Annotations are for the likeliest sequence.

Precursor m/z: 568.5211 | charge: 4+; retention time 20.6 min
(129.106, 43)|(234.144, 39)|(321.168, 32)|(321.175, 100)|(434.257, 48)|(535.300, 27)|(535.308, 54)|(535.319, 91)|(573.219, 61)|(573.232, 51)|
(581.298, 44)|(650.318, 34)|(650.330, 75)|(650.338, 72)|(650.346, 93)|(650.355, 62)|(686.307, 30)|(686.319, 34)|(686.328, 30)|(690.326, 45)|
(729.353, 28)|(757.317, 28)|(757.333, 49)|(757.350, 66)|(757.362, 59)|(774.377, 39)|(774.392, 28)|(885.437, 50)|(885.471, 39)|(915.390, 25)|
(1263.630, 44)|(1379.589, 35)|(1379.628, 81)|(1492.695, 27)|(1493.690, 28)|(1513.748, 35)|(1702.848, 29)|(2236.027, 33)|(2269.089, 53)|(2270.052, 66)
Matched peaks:
234.144: y2
321.175: y3
434.257: y4
535.308: y5
650.338: y6
573.232: b5
686.307: b6
757.350: b7
885.437: b8
581.298: b10²⁺
1379.628: b12
690.326: b12²⁺
1493.690: b13
729.353: a7
First choice: DDRADLAKYICDNQDTISSK 99%
Modified residues: none | Molecular formula: C93H151N27O37S | Error: +3.0 ppm | Backbone bonds with an ion: 12 of 19 | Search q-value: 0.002 | Protein match: Albumin (ALB, P02769) | Precursor neutral mass: 2270.055 Da | Stretches of unproven order: D1-D5, Y9-I10, C11-D12, S19-K20

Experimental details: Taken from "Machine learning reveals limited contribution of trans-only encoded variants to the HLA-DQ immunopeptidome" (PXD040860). Sample: Homo sapiens. Conditions of this sample: run type: fraction series; strain: IHW09023; material: HLA-homozygous B lymphoblastoid cells; medium: RPMI with 15% fetal bovine serum and sodium pyruvate; extract: HLA-DQ-bound peptides (SPVL3 antibody affinity eluate); fraction: RP-HPLC fraction 21. The spectra come from peptides that were not subjected to protease digestion. Analysis was carried out on TripleTOF 5600.